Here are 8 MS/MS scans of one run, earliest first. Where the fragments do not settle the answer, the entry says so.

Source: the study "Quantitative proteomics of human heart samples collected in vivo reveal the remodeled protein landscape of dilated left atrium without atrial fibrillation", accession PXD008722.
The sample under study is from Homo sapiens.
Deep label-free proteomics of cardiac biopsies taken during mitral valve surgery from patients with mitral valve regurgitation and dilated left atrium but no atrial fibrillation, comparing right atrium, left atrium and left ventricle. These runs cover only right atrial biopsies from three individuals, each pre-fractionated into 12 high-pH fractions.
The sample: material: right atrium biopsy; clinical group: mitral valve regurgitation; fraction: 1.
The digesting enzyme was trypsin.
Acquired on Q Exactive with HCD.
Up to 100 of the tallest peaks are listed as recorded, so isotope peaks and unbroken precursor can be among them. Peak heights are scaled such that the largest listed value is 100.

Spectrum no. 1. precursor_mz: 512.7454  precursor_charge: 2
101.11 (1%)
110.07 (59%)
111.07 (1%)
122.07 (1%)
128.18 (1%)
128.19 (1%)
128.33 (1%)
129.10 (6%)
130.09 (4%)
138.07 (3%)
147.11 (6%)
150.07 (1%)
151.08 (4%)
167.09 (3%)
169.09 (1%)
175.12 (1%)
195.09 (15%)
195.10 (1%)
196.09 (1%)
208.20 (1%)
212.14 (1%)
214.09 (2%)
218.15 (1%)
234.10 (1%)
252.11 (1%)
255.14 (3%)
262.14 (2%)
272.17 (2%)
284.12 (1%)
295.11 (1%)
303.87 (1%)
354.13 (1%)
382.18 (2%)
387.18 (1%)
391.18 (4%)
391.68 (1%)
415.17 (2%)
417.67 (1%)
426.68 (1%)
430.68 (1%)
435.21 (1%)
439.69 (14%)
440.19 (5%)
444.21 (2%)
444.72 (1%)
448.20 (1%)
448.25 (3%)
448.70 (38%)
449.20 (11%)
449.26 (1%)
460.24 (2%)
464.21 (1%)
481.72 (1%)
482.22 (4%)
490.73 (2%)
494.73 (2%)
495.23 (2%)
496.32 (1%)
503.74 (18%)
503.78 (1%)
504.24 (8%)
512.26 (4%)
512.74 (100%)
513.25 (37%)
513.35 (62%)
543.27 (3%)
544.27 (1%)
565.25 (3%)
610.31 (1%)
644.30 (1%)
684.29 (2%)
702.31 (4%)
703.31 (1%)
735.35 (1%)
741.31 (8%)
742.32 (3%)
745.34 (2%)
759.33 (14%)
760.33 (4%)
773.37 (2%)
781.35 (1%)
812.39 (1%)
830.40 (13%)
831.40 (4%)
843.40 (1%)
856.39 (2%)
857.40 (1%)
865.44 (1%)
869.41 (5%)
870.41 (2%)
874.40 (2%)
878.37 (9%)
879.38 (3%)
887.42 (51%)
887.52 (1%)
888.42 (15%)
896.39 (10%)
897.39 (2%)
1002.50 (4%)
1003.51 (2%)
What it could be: unidentified

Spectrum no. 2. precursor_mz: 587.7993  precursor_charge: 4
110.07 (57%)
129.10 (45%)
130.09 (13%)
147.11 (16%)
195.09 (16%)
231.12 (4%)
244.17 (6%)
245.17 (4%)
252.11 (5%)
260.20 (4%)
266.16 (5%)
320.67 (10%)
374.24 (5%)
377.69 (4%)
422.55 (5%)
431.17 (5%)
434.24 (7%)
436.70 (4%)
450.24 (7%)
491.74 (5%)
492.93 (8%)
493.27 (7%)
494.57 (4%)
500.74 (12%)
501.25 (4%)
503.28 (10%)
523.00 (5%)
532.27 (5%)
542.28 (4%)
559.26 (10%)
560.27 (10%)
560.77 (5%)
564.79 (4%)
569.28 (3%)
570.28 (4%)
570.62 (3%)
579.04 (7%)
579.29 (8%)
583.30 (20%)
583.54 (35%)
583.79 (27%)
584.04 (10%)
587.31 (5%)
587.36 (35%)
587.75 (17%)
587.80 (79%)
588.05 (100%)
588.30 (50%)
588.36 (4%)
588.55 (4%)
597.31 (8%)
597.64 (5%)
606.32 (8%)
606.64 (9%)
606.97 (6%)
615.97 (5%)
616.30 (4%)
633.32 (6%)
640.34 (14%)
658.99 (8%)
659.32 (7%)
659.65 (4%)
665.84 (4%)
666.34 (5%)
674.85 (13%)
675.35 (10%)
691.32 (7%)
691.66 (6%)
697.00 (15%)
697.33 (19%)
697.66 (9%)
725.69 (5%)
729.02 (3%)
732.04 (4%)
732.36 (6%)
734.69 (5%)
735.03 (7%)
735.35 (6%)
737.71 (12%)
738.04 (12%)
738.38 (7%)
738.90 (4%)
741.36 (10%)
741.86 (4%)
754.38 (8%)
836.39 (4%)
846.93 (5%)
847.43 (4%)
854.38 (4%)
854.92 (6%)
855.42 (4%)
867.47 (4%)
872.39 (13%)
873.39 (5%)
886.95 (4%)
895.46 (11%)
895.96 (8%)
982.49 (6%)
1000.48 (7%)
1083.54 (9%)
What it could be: no peptide assigned

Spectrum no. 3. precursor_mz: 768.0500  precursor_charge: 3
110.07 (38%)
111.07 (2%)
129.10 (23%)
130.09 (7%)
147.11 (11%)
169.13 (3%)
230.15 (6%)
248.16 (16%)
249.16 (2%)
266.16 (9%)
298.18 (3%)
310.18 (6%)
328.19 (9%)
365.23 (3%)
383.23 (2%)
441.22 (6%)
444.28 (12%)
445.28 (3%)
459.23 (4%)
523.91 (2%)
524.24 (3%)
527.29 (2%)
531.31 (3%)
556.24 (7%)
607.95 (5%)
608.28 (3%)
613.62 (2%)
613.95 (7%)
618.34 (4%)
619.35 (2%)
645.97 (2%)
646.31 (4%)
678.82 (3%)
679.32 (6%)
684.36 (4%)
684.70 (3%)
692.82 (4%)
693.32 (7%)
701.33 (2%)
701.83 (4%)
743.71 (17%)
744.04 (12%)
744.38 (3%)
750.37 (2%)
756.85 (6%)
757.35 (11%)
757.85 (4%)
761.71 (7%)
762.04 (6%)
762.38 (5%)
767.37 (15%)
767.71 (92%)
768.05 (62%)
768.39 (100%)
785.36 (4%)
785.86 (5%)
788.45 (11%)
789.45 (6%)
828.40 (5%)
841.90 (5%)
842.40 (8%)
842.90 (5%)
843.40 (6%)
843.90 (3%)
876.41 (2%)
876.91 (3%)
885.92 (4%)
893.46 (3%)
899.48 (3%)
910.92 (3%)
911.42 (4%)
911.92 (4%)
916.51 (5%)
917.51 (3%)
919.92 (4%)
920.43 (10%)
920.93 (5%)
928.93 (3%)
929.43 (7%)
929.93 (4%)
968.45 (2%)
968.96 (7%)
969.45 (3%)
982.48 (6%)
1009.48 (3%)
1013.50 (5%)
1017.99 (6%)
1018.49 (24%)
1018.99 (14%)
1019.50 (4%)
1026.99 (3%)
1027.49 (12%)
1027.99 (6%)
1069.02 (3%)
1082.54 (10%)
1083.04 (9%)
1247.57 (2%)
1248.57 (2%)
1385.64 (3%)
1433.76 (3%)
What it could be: no peptide assigned

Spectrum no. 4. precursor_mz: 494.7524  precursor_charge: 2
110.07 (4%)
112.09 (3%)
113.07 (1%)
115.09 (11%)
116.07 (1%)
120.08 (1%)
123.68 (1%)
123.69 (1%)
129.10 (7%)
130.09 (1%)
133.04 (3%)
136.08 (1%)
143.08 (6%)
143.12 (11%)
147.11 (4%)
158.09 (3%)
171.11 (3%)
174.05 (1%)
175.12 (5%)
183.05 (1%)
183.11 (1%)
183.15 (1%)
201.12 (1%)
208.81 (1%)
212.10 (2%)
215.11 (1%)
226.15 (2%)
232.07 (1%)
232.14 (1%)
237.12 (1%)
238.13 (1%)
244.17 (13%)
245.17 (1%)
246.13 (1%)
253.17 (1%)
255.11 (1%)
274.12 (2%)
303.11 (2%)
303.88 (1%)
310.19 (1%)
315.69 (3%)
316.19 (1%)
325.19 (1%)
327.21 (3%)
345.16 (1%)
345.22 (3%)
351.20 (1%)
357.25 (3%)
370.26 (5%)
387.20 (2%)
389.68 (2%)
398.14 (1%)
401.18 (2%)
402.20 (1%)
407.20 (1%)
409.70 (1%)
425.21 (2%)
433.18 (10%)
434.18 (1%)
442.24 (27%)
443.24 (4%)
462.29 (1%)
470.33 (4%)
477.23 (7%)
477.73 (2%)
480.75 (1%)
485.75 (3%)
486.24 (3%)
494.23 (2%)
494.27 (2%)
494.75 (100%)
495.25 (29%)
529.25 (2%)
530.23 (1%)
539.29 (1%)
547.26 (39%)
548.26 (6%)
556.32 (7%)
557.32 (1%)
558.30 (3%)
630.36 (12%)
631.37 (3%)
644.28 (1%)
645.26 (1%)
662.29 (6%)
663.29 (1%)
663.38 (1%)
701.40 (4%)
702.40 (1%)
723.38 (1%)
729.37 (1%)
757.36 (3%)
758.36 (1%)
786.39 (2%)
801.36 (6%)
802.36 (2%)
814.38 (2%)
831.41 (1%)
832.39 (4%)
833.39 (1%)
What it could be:
* GLRDPW[+31.9898]GR (prob. 90%)
Ion assignments: [(494.75, "precursor++"), (547.26, "y4"), (495.25, "precursor++ iso1"), (442.24, "b4"), (143.12, "a2"), (433.18, "y3-NH3"), (801.36, "y6-NH3"), (548.26, "y4 iso1"), (662.29, "y5"), (175.12, "y1"), (443.24, "b4 iso1"), (486.24, "precursor-NH3++"), (327.21, "b3"), (171.11, "b2"), (112.09, "immonium R-NH3"), (158.09, "y1-NH3"), (757.36, "b6"), (485.75, "precursor-H2O++"), (814.38, "b7"), (529.25, "y4-H2O"), (802.36, "y6-NH3 iso1"), (401.18, "y6-NH3++"), (786.39, "a7"), (425.21, "b4-NH3"), (530.23, "y4-NH3"), (409.70, "y6++"), (215.11, "y2-NH3"), (232.14, "y2"), (758.36, "b6 iso1"), (645.26, "y5-NH3"), (729.37, "a6"), (644.28, "y5-H2O"), (310.19, "b3-NH3"), (539.29, "b5"), (663.29, "y5 iso1"), (434.18, "y3-NH3 iso1")]

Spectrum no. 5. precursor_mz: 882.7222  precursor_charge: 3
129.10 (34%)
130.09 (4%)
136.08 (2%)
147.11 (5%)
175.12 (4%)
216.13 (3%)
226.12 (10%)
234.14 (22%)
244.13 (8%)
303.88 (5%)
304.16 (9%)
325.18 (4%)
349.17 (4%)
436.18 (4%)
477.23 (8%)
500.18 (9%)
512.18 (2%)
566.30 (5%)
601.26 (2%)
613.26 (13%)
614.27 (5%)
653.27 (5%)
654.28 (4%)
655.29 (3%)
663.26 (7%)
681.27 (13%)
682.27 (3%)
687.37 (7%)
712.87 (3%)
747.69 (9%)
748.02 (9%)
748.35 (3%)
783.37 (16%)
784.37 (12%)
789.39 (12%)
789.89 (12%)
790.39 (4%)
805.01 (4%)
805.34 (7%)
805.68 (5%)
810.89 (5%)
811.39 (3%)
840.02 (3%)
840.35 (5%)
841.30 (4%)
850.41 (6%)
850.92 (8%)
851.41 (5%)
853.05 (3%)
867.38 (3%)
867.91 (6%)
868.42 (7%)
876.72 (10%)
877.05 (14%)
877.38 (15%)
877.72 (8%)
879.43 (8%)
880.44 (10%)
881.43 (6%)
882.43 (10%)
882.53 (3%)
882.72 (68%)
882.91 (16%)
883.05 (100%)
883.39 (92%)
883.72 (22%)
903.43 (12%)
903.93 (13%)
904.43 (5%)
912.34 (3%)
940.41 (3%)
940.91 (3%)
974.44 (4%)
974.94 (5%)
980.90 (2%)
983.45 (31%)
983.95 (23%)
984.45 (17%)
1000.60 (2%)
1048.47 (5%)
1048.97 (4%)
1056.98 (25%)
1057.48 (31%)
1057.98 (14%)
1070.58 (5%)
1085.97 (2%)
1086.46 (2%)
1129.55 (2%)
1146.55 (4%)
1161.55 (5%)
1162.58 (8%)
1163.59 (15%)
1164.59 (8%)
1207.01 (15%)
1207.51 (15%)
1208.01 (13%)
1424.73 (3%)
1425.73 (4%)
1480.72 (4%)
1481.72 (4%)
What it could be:
* C[+39.9949]FDKFC[+57.0215]ANTC[+57.0215]VEC[+57.0215]RKPIGADSK (prob. 70%)
* another sequence or form (prob. 30%)
Ion assignments: [(883.05, "precursor+++ iso1"), (883.39, "precursor+++ iso2"), (882.72, "precursor+++"), (129.10, "y1-H2O"), (983.45, "y17++"), (1057.48, "y18++ iso1"), (1056.98, "y18++"), (983.95, "y17++ iso1"), (234.14, "y2"), (883.72, "precursor+++ iso3"), (984.45, "y17++ iso2"), (1207.01, "b20++"), (877.38, "precursor-H2O+++ iso2"), (1207.51, "b20++ iso1"), (1057.98, "y18++ iso2"), (877.05, "precursor-H2O+++ iso1"), (681.27, "b5"), (903.93, "y16++ iso1"), (1208.01, "b20++ iso2"), (903.43, "y16++"), (876.72, "precursor-H2O+++"), (748.02, "y19+++ iso1"), (747.69, "y19+++"), (244.13, "internal-DK"), (477.23, "y5"), (877.72, "precursor-H2O+++ iso3"), (663.26, "b5-H2O"), (687.37, "y7"), (868.42, "y15++ iso1"), (867.91, "y15++"), (566.30, "y10++"), (147.11, "y1"), (974.94, "y17-H2O++ iso1"), (904.43, "y16++ iso2"), (810.89, "y14++"), (1048.47, "y18-NH3++"), (653.27, "a5"), (130.09, "y1-NH3"), (974.44, "y17-H2O++"), (841.30, "b6"), (349.17, "y3"), (1048.97, "y18-NH3++ iso1"), (748.35, "y19+++ iso2"), (811.39, "y14++ iso1"), (216.13, "y2-H2O"), (912.34, "b7"), (682.27, "b5 iso1")]

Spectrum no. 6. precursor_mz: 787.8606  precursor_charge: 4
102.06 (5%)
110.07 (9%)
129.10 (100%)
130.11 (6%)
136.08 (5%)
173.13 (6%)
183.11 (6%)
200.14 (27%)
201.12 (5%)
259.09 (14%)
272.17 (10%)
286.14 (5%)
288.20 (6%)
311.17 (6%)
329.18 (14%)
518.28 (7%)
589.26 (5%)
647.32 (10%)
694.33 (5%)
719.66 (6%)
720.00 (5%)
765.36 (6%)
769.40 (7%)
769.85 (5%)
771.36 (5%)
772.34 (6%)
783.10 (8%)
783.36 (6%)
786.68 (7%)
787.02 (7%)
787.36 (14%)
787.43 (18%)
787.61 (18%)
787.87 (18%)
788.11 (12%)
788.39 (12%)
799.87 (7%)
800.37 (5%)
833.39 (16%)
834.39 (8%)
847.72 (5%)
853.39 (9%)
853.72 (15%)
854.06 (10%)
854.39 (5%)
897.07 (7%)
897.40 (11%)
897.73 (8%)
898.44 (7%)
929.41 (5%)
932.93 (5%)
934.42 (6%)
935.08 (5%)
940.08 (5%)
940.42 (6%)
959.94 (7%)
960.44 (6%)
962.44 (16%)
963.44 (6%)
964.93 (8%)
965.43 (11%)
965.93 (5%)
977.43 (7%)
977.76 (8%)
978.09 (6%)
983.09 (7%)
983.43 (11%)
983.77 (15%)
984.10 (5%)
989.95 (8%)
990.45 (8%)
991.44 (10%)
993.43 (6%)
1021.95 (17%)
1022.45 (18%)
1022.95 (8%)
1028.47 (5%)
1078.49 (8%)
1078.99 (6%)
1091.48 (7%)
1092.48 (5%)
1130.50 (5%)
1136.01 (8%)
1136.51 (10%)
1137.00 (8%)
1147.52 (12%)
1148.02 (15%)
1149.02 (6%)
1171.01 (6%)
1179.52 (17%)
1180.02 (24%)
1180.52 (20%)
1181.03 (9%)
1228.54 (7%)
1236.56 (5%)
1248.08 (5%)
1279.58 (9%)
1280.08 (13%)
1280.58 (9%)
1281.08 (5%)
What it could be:
* AKEEMSLSDLNSQDRVDHEEWEM[+15.9949]VPR with an M+2 precursor (prob. 99%)
Ion assignments: [(200.14, "b2"), (1180.02, "y19++ iso1"), (1180.52, "y19++ iso2"), (787.61, "precursor++++ iso1"), (1022.45, "y16++ iso1"), (1021.95, "y16++"), (1179.52, "y19++"), (962.44, "y7"), (833.39, "y6"), (853.72, "y21+++ iso1"), (1148.02, "y19-CH4SO++ iso1"), (983.77, "y24+++ iso2"), (259.09, "internal-EE"), (329.18, "b3"), (787.36, "precursor++++"), (1280.08, "y21++ iso1"), (1147.52, "y19-CH4SO++"), (983.43, "y24+++ iso1"), (897.40, "y22+++ iso1"), (965.43, "y15++ iso1"), (647.32, "y5"), (854.06, "y21+++ iso2"), (272.17, "y2"), (991.44, "b9"), (1136.51, "y18++ iso1"), (853.39, "y21+++"), (1280.58, "y21++ iso2"), (1279.58, "y21++"), (1181.03, "y19++ iso3"), (110.07, "immonium H"), (834.39, "y6 iso1"), (1136.01, "y18++"), (1022.95, "y16++ iso2"), (1078.49, "y17++"), (990.45, "y16-CH4SO++ iso1"), (964.93, "y15++"), (989.95, "y16-CH4SO++"), (783.10, "precursor-NH3++++"), (897.73, "y22+++ iso2"), (1137.00, "y18++ iso2"), (898.44, "y7-CH4SO"), (769.40, "y6-CH4SO"), (518.28, "y4"), (959.94, "b17++"), (1091.48, "y8"), (1228.54, "y9"), (799.87, "y12++"), (983.09, "y24+++"), (897.07, "y22+++"), (963.44, "a9"), (960.44, "b17++ iso1"), (940.42, "y23+++ iso1"), (173.13, "internal-SL-CO"), (783.36, "precursor-NH3++++ iso1"), (1078.99, "y17++ iso1"), (311.17, "b3-H2O"), (183.11, "b2-NH3"), (1028.47, "b18++"), (771.36, "precursor-CH4SO++++"), (854.39, "y21+++ iso3"), (589.26, "b5"), (984.10, "y24+++ iso3"), (102.06, "immonium E"), (932.93, "y15-CH4SO++"), (965.93, "y15++ iso2"), (1092.48, "y8 iso1"), (940.08, "y23+++"), (800.37, "y12++ iso1"), (201.12, "internal-SL"), (1281.08, "y21++ iso3")]

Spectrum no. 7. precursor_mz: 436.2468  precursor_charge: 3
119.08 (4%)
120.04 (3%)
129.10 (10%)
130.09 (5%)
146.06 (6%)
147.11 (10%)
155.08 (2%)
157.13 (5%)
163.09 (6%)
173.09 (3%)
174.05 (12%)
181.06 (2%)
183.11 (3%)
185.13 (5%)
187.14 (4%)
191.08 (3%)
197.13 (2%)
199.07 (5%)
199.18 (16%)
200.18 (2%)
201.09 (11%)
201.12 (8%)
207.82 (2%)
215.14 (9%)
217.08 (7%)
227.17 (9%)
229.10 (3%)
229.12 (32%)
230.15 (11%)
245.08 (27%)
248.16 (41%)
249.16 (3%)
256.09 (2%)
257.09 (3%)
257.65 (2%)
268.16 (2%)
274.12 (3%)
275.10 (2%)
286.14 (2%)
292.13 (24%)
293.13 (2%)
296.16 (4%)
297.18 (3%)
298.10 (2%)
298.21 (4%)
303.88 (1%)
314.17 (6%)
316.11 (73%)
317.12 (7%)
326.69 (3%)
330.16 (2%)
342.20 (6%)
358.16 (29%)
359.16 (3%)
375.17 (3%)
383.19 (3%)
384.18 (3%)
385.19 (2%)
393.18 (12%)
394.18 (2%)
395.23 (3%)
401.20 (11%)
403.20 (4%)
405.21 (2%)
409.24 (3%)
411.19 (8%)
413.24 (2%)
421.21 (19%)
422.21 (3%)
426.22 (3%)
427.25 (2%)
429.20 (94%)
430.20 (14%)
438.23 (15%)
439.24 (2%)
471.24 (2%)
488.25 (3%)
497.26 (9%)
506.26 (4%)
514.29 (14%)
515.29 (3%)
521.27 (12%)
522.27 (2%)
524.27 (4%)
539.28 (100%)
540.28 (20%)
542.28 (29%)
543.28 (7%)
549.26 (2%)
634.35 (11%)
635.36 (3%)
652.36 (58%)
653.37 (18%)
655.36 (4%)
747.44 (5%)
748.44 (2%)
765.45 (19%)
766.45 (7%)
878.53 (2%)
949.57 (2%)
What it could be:
* IDEAILITW[+3.9949]TK (prob. 90%)
Ion assignments: [(539.28, "y4"), (429.20, "b4"), (316.11, "internal-DEA"), (652.36, "y5"), (248.16, "y2"), (229.12, "b2"), (358.16, "b3"), (542.28, "b5"), (245.08, "internal-DE"), (292.13, "internal-TW[+3.9949]"), (540.28, "y4 iso1"), (421.21, "y3-NH3"), (765.45, "y6"), (653.37, "y5 iso1"), (199.18, "internal-IL-CO"), (438.23, "y3"), (514.29, "a5"), (430.20, "b4 iso1"), (521.27, "y4-H2O"), (393.18, "internal-TW[+3.9949]T"), (634.35, "y5-H2O"), (401.20, "a4"), (230.15, "y2-H2O"), (201.09, "internal-EA"), (129.10, "y1-H2O"), (147.11, "y1"), (227.17, "internal-IL"), (215.14, "internal-IT"), (201.12, "a2"), (411.19, "b4-H2O"), (317.12, "internal-DEA iso1"), (217.08, "internal-DE-CO"), (766.45, "y6 iso1"), (543.28, "b5 iso1"), (314.17, "internal-EAI"), (747.44, "y6-H2O"), (157.13, "internal-AI-CO"), (185.13, "internal-AI"), (130.09, "y1-NH3"), (524.27, "b5-H2O"), (506.26, "internal-ITW[+3.9949]T"), (187.14, "internal-IT-CO"), (296.16, "internal-EAI-H2O"), (298.21, "internal-AIL"), (655.36, "b6"), (249.16, "y2 iso1"), (274.12, "internal-TW[+3.9949]-H2O"), (515.29, "a5 iso1"), (359.16, "b3 iso1"), (326.69, "y5++"), (375.17, "internal-TW[+3.9949]T-H2O"), (635.36, "y5-H2O iso1"), (173.09, "internal-EA-CO"), (422.21, "y3-NH3 iso1"), (405.21, "internal-ITW[+3.9949]"), (522.27, "y4-H2O iso1"), (298.10, "internal-DEA-H2O"), (197.13, "internal-IT-H2O"), (200.18, "internal-IL-CO iso1"), (293.13, "internal-TW[+3.9949] iso1"), (878.53, "y7"), (439.24, "y3 iso1"), (427.25, "internal-EAIL"), (394.18, "internal-TW[+3.9949]T iso1"), (949.57, "y8"), (748.44, "y6-H2O iso1"), (330.16, "a3")]

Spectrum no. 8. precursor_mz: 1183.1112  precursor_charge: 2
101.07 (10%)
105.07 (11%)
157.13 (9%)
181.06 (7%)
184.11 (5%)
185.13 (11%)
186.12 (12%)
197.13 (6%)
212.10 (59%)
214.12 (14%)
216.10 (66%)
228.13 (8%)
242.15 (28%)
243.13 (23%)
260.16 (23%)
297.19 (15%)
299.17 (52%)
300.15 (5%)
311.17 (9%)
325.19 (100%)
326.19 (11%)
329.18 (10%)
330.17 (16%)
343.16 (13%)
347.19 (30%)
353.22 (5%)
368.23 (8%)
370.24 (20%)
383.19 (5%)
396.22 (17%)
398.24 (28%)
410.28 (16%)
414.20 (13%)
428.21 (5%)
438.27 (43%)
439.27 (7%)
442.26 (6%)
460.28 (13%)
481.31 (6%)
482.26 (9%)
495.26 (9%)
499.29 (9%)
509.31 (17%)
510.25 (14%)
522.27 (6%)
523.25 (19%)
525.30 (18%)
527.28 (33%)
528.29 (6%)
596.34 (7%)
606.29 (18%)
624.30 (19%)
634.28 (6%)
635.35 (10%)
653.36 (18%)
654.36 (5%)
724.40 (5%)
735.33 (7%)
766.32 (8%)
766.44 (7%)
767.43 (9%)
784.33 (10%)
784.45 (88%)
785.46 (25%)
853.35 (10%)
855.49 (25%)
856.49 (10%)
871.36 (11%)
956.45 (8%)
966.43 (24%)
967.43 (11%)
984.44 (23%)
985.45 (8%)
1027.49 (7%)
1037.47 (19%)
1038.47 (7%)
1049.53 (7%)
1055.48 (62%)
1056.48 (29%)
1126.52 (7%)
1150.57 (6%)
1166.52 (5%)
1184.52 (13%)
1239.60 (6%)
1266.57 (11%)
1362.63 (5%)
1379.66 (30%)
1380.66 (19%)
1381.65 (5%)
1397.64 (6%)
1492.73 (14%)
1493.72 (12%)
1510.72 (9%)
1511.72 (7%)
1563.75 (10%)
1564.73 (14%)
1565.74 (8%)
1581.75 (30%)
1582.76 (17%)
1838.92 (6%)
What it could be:
* ALNVEPD[-18.0106]GTGLTC[+57.0215]SLAPNIISQL (prob. 60%)
* ALNVEPDGT[-18.0106]GLTC[+57.0215]SLAPNIISQL (prob. 15%)
* ALNVEPDGTGLT[-18.0106]C[+57.0215]SLAPNIISQL (prob. 5%)
* another sequence or form (prob. 20%)
Ion assignments under the best match: [(325.19, "internal-PNI"), (784.45, "y7"), (216.10, "internal-GTG"), (299.17, "b3"), (438.27, "internal-PNII"), (527.28, "b5"), (1581.75, "b16"), (347.19, "y3"), (398.24, "b4"), (242.15, "y2-H2O"), (855.49, "y8"), (785.46, "y7 iso1"), (260.16, "y2"), (243.13, "y2-NH3"), (370.24, "a4"), (523.25, "internal-PD[-18.0106]GTGL"), (653.36, "internal-PNIISQ"), (525.30, "internal-PNIIS"), (396.22, "internal-LAPN"), (1582.76, "b16 iso1"), (330.17, "y3-NH3"), (1564.73, "b16-NH3"), (510.25, "b5-NH3"), (343.16, "internal-NVE"), (460.28, "y4"), (185.13, "b2"), (326.19, "internal-PNI iso1"), (1563.75, "b16-H2O"), (101.07, "immonium Q"), (856.49, "y8 iso1"), (329.18, "y3-H2O"), (499.29, "a5"), (767.43, "y7-NH3"), (1510.72, "b15"), (157.13, "a2"), (1565.74, "b16-NH3 iso1"), (766.44, "y7-H2O"), (1511.72, "b15 iso1"), (439.27, "internal-PNII iso1"), (1049.53, "b11"), (528.29, "b5 iso1"), (1397.64, "b14"), (442.26, "y4-H2O"), (1150.57, "b12"), (1838.92, "y18"), (654.36, "internal-PNIISQ iso1")]